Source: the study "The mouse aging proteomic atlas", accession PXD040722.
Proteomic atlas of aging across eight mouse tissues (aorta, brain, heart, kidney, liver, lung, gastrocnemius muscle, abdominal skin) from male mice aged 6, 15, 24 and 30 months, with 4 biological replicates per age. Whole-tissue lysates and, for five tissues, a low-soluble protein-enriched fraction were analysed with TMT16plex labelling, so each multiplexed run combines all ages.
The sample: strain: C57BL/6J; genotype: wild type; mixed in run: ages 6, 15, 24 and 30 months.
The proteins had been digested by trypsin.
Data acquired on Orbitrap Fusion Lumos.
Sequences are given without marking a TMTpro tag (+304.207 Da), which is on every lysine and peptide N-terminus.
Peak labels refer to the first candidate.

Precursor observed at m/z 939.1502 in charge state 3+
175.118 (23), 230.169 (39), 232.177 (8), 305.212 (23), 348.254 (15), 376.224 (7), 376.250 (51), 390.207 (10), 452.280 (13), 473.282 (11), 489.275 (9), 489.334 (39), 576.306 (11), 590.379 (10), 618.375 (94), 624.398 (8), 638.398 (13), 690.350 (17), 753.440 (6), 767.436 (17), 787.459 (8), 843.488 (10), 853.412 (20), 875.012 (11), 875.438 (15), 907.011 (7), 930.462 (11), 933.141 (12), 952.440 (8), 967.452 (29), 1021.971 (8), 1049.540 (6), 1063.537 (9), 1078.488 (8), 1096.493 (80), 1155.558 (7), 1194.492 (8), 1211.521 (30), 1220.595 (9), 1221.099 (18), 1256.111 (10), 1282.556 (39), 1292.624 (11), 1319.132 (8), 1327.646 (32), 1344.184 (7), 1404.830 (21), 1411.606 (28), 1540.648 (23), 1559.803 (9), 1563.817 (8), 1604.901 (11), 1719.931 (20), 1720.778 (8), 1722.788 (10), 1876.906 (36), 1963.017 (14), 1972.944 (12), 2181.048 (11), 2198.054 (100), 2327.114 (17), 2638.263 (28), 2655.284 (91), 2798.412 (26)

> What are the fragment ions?
y_1 at 175.118 | whole tag at 305.212 | a_1 at 348.254 | b_1 at 376.250 | y_3 at 390.207 | y_4 at 489.275 | b_2 at 489.334 | y_5 at 576.306 | a_3 at 590.379 | b_3 at 618.375 | b_6++ at 638.398 | y_6 at 690.350 | b_8++ at 767.436 | int EPQK at 787.459 | b_5 at 843.488 | y_7 at 853.412 | precursor-H2O+++ at 933.141 | y_8 at 967.452 | b_13++ at 1063.537 | y_9-H2O at 1078.488 | y_9 at 1096.493 | b_15-NH3++ at 1155.558 | y_10-NH3 at 1194.492 | y_10 at 1211.521 | y_18++ at 1220.595 | y_18++ isotope at 1221.099 | y_11 at 1282.556 | b_7 at 1404.830 | y_12 at 1411.606 | y_13 at 1540.648 | b_9 at 1604.901 | b_10 at 1719.931 | b_12 at 1963.017 | y_14 at 1972.944 | y_16-NH3 at 2181.048 | y_16 at 2198.054 | y_17 at 2327.114

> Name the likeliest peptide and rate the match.
AIEPQKEEADENYNSVNTR (99%)

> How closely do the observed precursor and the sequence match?
Calc. m/z 939.1500, error +0.2 ppm.

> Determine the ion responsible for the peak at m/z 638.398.
The ion at m/z 638.398 is b_6++, corresponding to the first 6 residues (AIEPQK), charge 2+.

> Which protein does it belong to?
Syntaxin-4 (Stx4, P70452), residues 103 to 121.